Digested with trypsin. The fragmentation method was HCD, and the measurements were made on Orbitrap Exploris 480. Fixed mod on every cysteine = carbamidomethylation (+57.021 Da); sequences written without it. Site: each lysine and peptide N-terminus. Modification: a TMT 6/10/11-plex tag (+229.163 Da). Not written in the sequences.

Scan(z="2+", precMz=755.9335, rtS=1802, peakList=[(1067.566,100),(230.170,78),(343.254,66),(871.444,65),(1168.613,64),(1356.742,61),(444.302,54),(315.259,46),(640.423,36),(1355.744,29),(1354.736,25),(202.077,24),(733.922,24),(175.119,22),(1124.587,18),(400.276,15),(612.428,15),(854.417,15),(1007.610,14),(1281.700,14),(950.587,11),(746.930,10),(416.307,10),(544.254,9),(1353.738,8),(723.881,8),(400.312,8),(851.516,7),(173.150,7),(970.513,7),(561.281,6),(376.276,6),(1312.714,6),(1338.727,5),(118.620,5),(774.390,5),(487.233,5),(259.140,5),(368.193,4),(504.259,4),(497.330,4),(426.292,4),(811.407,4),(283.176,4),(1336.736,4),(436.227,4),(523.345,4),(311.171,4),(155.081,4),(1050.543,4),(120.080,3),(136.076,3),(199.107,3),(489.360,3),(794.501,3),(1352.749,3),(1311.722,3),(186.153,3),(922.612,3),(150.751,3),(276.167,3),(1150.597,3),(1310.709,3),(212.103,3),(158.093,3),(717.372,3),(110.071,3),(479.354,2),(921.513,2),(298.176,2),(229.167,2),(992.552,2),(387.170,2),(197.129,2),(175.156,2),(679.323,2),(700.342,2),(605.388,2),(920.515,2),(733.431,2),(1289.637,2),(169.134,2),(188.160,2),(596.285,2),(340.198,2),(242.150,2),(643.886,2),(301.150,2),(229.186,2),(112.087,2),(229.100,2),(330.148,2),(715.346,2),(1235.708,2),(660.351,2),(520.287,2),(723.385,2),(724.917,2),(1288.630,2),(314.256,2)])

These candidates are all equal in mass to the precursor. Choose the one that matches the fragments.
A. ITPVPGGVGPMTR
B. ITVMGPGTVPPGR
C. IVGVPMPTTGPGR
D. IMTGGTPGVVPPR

A. Matched b and y ion counts: 20 for A, 6 for B, 4 for C and 4 for D.

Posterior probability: 99%
Assigned peaks:
| m/z | ion |
|---|---|
| 112.087 | imm. R-NH3 |
| 155.081 | int. PG |
| 158.093 | y1-NH3 |
| 169.134 | int. PV-CO |
| 175.119 | y1 |
| 197.129 | int. PV |
| 199.107 | int. TP |
| 212.103 | int. PGG |
| 229.100 | int. PM |
| 230.170 | cleaved tag |
| 259.140 | y2-NH3 |
| 276.167 | y2 |
| 298.176 | int. TPV |
| 311.171 | int. VPGG |
| 315.259 | a1 |
| 330.148 | int. PMT |
| 343.254 | b1 |
| 368.193 | int. PGGVG |
| 387.170 | int. GPMT |
| 416.307 | a2 |
| 426.292 | b2-H2O |
| 436.227 | y9^2+ |
| 444.302 | b2 |
| 487.233 | y4-NH3 |
| 504.259 | y4 |
| 523.345 | b3-H2O |
| 544.254 | y5-NH3 |
| 561.281 | y5 |
| 612.428 | a4 |
| 640.423 | b4 |
| 660.351 | y6 |
| 700.342 | y7-NH3 |
| 717.372 | y7 |
| 746.930 | prec-H2O^2+ |
| 774.390 | y8 |
| 794.501 | b6 |
| 851.516 | b7 |
| 854.417 | y9-NH3 |
| 871.444 | y9 |
| 950.587 | b8 |
| 970.513 | y10 |
| 1007.610 | b9 |
| 1050.543 | y11-NH3 |
| 1067.566 | y11 |
| 1150.597 | y12-H2O |
| 1168.613 | y12 |
| 1235.708 | b11 |